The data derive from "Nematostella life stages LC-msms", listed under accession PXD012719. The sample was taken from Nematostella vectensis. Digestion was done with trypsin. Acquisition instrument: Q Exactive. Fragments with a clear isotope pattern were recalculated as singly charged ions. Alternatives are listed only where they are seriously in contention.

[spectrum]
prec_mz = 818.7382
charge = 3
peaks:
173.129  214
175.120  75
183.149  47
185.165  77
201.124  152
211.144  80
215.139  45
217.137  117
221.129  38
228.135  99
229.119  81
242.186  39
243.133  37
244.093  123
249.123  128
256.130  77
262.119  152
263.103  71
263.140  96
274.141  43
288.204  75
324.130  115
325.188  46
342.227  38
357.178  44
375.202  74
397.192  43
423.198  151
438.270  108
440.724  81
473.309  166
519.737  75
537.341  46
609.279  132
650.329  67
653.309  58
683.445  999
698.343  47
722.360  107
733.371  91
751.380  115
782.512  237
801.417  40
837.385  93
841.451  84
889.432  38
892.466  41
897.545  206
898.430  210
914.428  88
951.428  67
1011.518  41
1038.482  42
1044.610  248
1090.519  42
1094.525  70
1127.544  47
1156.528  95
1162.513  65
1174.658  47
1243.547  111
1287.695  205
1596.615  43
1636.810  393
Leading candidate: TVPPAMPGVTFLSGGQSEEQATIH [85%] / other [15%]
Monoisotopic mass: 2453.1897 Da
Precursor mass error: +1.3 ppm
Intensity explained: 14%
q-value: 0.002
Observed mass: 2453.193 Da
Specificity: one end was not made by the enzyme
Fragment assignments:
a2	173.129
b2	201.124
y4(2+)	221.129
y6	698.343
b8-H2O	733.371
b8	751.380
y8	914.428
y22(2+)	1127.544
y11	1156.528
y12	1243.547